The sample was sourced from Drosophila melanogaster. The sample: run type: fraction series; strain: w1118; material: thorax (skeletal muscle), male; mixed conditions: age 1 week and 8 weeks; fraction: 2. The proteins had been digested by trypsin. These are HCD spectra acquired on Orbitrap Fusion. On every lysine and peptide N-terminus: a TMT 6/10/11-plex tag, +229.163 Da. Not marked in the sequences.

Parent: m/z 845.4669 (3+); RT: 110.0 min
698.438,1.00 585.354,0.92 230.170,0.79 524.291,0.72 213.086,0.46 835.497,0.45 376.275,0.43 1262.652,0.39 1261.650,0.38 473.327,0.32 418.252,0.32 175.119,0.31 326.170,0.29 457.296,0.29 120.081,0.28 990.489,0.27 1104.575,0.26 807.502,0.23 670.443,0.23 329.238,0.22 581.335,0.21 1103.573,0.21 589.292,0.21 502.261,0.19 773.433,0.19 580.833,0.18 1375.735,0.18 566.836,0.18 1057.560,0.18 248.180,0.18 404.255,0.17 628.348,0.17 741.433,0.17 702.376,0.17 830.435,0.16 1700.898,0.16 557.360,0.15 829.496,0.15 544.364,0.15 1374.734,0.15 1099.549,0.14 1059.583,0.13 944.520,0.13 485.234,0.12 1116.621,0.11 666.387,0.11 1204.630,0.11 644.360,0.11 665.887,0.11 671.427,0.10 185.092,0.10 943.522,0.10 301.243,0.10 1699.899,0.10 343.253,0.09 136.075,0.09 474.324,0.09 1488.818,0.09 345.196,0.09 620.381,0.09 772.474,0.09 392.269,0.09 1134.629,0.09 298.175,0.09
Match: VQQLHPDLIGFNLQLSPTER
Match confidence: 99%
Calculated mass: 2533.3856 Da
Mass error: -2.6 ppm
Matched intensity: 71%
Backbone bonds with an ion: 16 of 19
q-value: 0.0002
Organism: Drosophila melanogaster
Observed mass: 2533.379 Da
Residues whose order the peaks leave open: P6-D7, P17-E19
Assigned peaks:
m/z 120.081: immonium F
m/z 175.119: y1+
m/z 185.092: internal SP
m/z 213.086: internal PD
m/z 230.170: cleaved tag
m/z 298.175: internal LSP
m/z 301.243: a1+
m/z 326.170: internal PDL
m/z 329.238: b1+
m/z 418.252: b5++
m/z 457.296: b2+
m/z 485.234: y4-NH3+
m/z 502.261: y4+
m/z 524.291: b7++
m/z 557.360: a3+
m/z 580.833: b8++
m/z 581.335: b8++ 13C
m/z 585.354: b3+
m/z 589.292: y5+
m/z 665.887: b10++
m/z 666.387: b10++ 13C
m/z 670.443: a4+
m/z 698.438: b4+
m/z 702.376: y6+
m/z 807.502: a5+
m/z 830.435: y7+
m/z 835.497: b5+
m/z 943.522: y8+
m/z 1057.560: y9+
m/z 1103.573: y19++
m/z 1204.630: y10+
m/z 1261.650: y11+
m/z 1262.652: y11+ 13C
m/z 1374.734: y12+
m/z 1375.735: y12+ 13C
m/z 1699.899: y15+
m/z 1700.898: y15+ 13C